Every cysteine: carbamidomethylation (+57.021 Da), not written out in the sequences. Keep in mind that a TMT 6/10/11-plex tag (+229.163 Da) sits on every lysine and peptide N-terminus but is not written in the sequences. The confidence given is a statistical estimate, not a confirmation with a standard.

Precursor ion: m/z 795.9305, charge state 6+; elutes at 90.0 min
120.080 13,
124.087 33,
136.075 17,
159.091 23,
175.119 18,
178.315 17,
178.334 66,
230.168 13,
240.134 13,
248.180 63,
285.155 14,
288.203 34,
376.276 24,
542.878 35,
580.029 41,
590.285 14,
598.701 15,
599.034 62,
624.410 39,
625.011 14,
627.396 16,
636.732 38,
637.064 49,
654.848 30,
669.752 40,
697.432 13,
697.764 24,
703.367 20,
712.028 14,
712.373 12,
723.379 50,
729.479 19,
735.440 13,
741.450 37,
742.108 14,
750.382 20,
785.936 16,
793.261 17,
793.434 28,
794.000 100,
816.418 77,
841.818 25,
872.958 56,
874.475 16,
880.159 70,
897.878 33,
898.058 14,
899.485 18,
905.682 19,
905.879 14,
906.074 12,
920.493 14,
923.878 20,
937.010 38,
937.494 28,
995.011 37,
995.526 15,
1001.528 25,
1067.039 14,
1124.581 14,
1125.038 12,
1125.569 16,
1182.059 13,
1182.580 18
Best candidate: GILTLKYPIEHGIITNWDDMEKIWHHTFYNELR - 0.90
Chemical formula: C214[13C]12H340N51[15N]3O57S
Matched intensity: 33%
Cleavages seen: 12 of 32
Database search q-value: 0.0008
Order not shown by the fragments: G1-K6, P8-I9, H11-I14, T15-N16, W17-D18, K22-E31
Explained peaks: 175.119 is y1; 288.203 is y2; 937.010 is y12++; 625.011 is y12+++; 1001.528 is y13++; 1067.039 is y14++; 542.878 is b6++; 624.410 is b7++; 729.479 is b9++; 794.000 is b10++; 669.752 is b14+++; 741.450 is b16+++; 841.818 is b18+++; 880.159 is b19+++; 120.080 is Imm-F; 136.075 is Imm-Y; 159.091 is Imm-W; 230.168 is cleaved tag

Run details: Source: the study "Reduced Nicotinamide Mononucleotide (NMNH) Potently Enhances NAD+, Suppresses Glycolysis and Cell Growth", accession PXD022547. Derived from Homo sapiens. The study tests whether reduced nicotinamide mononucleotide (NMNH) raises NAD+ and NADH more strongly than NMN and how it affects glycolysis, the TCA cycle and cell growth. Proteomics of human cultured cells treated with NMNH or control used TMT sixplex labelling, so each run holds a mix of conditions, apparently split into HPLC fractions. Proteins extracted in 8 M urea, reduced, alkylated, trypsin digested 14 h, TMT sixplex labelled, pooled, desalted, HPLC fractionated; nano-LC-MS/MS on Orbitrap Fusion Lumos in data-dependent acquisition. Sample details: material: cultured cells. Enzyme: trypsin. Spectra from Orbitrap Fusion Lumos, fragmentation method HCD.